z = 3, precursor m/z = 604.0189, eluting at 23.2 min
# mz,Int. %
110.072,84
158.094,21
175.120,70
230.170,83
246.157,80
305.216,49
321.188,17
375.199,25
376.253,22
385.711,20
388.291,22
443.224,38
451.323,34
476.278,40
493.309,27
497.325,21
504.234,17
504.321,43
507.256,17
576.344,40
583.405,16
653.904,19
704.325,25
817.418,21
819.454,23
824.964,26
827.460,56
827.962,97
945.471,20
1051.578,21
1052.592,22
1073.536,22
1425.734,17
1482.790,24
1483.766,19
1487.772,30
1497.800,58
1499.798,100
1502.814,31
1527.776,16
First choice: [TMTpro]-K[TMTpro]QQLAEEEAR
Confidence in the match: very strong
Modifications: a TMTpro tag on the N-terminus and a TMTpro tag on K1; Formula: C65[13C]14H134N18[15N]4O25; Precursor error: +5.9 ppm; Backbone bonds with an ion: 8 of 9; Order not shown by the fragments: A5-E6
Peak assignments:
158.094 → y1-NH3
175.120 → y1
246.157 → y2
305.216 → tag ion
375.199 → y3
497.325 → b3++
504.234 → y4
653.904 → b6++
704.325 → y6
817.418 → y7
945.471 → y8
1073.536 → y9

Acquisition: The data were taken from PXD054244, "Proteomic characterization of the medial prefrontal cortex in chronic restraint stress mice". Taxon: Mus musculus. Experimental condition: material: medial prefrontal cortex. Digestion protease: trypsin. Note that the instrument was Orbitrap Fusion Lumos.